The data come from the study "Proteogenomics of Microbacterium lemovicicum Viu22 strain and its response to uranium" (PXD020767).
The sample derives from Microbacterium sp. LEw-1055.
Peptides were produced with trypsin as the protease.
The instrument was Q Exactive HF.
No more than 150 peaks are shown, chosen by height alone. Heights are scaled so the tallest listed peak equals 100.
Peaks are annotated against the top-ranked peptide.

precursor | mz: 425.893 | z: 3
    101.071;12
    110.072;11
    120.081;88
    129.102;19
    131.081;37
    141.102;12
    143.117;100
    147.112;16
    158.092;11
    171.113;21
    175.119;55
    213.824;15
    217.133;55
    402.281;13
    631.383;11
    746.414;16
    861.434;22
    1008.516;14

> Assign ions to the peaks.
143.117 (a2), 120.081 (imm F), 861.434 (y7), 171.113 (b2), 129.102 (y1-H2O), 147.112 (y1), 746.414 (y6), 1008.516 (y8), 402.281 (y3), 101.071 (imm Q), 631.383 (y5)

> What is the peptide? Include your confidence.
VAPFDDTQVRK, 99%

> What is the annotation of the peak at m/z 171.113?
The peak at m/z 171.113 belongs to b2, i.e. the first 2 residues (VA), charge 1+.

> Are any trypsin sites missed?
Count: 1. Location: after R10.

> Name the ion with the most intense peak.
Assignment for m/z 143.117: a2, i.e. the first 2 residues (VA), charge 1+, minus CO.